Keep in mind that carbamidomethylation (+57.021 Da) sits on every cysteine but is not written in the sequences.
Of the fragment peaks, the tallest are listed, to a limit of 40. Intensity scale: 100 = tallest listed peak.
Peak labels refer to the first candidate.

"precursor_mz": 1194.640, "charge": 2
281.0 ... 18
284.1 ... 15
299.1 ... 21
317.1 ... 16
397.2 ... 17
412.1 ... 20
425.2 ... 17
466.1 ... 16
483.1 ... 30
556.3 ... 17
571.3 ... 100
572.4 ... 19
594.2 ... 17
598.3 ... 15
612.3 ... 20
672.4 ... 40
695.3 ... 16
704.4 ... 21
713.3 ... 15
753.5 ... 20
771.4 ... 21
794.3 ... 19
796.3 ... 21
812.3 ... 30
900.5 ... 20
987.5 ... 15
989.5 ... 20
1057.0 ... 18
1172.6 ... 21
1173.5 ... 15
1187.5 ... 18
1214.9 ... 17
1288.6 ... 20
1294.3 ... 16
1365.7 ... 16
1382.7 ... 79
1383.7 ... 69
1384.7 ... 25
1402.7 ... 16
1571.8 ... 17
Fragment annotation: 317.1 -> y3 | 1187.5 -> y12 | 594.2 -> y12^2 | 1288.6 -> y13 | 1571.8 -> y16 | 900.5 -> y18^2 | 704.4 -> b6 | 987.5 -> b9 | 299.1 -> y3-18 | 571.3 -> b5-18 | 572.4 -> b5-18+i
Interpretation: KAM[Oxidation]LEDIAVLTGGQVITEDAGLK
Match confidence: probable
Other possibilities: none close
Formula: C103H178N26O36S | Share of listed intensity explained: 30% | Bond coverage: 7 of 22 | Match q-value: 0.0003 | Organism: Trichodesmium erythraeum | Neutral mass: 2387.265 Da

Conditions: The sample was obtained from Trichodesmium erythraeum IMS101. Recorded for this sample: strain: IMS101. Enzymatic digestion was performed using trypsin. Spectra from Orbitrap Fusion. The fragment scans are low resolution (about ±0.5 m/z).